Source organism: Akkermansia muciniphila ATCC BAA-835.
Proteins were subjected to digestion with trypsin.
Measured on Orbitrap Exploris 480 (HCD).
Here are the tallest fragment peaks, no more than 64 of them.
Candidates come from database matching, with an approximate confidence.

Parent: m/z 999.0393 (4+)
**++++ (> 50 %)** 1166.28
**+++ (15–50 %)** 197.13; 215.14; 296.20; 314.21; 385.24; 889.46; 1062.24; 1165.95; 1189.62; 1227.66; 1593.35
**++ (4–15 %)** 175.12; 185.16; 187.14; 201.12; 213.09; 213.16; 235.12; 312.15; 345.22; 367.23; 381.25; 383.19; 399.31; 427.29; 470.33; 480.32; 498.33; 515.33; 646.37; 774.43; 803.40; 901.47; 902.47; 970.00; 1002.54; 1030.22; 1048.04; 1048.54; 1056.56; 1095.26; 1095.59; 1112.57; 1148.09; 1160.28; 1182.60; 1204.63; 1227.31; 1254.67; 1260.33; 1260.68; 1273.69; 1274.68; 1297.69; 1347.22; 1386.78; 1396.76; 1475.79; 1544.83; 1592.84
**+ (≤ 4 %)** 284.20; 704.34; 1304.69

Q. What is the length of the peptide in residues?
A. It has 38 residues.

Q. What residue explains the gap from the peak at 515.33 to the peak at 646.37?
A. Spacing 131.04 -> methionine (M), residue mass 131.04.

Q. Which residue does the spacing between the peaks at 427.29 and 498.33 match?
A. Spacing 71.04 -> alanine (A), residue mass 71.04.

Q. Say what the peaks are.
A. 175.12 -> y1, 345.22 -> y3, 515.33 -> y5, 646.37 -> y6, 774.43 -> y7, 889.46 -> y8, 1002.54 -> y9, 1273.69 -> y12, 1386.78 -> y13, 901.47 -> y16(2+), 970.00 -> y17(2+), 1048.04 -> y19(2+), 1112.57 -> y20(2+), 1148.09 -> y21(2+), 1204.63 -> y22(2+), 803.40 -> y22(3+), 1297.69 -> y24(2+), 1347.22 -> y25(2+), 1396.76 -> y26(2+), 1475.79 -> y28(2+), 1592.84 -> y30(2+), 1062.24 -> y30(3+), 1095.26 -> y31(3+), 1165.95 -> y33(3+), 1189.62 -> y34(3+), 1227.31 -> y35(3+), 1260.33 -> y36(3+), 215.14 -> b2, 314.21 -> b3, 427.29 -> b4, 498.33 -> b5, 1160.28 -> b33(3+), 197.13 -> b2-H2O, 296.20 -> b3-H2O, 480.32 -> b5-H2O, 187.14 -> a2, 470.33 -> a5, 185.16 -> int VL-CO, 201.12 -> int TV, 213.09 -> int PD, 213.16 -> int VL, 235.12 -> int PH, 284.20 -> int VLA, 312.15 -> int PDV, 381.25 -> int VLAP, 383.19 -> int APDV, 385.24 -> int TVLA, 1048.54 -> y19(2+) iso1, 1095.59 -> y31(3+) iso1, 1166.28 -> y33(3+) iso1, 1260.68 -> y36(3+) iso1, 1593.35 -> y30(2+) iso1

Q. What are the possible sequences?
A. LTVLAPDVPHSAVVSVLAEGVHHYDLGTLLDQMGIAVR
Probability: 0.99
Could also be: nothing close

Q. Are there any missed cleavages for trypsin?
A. No missed cleavages.

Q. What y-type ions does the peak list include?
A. y1, y3, y5, y6, y7, y8, y9, y12, y13, y16, y17, y19, y20, y21, y22, y24, y25, y26, y28, y30, y31, y33, y34, y35 and y36.

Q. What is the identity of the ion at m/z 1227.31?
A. m/z 1227.31 is identified as y35(3+), representing the last 35 residues (LAPDVPHSAVVSVLAEGVHHYDLGTLLDQMGIAVR), charge 3+.